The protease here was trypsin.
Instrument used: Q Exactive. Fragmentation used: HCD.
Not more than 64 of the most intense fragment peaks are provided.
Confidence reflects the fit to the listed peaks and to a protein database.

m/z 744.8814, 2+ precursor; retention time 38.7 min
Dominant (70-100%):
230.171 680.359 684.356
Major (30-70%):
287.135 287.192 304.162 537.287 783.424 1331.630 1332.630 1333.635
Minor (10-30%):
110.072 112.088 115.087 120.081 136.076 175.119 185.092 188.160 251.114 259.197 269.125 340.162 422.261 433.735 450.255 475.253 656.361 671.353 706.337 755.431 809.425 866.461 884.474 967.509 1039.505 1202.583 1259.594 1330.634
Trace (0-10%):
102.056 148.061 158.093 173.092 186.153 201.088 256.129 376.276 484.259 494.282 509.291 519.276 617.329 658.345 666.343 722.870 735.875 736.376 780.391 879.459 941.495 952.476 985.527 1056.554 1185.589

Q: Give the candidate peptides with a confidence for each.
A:
1. [+229.1629]-GYSFVTTAERE (almost certain)

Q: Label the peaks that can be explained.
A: 148.061 is y(1), 304.162 is y(2), 706.337 is y(6), 952.476 is y(8), 1039.505 is y(9), 287.192 is b(1), 450.255 is b(2), 537.287 is b(3), 684.356 is b(4), 783.424 is b(5), 884.474 is b(6), 985.527 is b(7), 1056.554 is b(8), 1185.589 is b(9), 671.353 is b(10) 2+, 287.135 is y(2)-NH3, 519.276 is b(3)-H2O, 666.343 is b(4)-H2O, 866.461 is b(6)-H2O, 967.509 is b(7)-H2O, 259.197 is a(1), 422.261 is a(2), 509.291 is a(3), 656.361 is a(4), 755.431 is a(5), 735.875 is prec-H2O 2+, 173.092 is int. TA, 201.088 is int. AE, 102.056 is immonium E, 112.088 is immonium R-NH3, 120.081 is immonium F, 136.076 is immonium Y, 230.171 is intact tag, 736.376 is prec-H2O 2+ isotope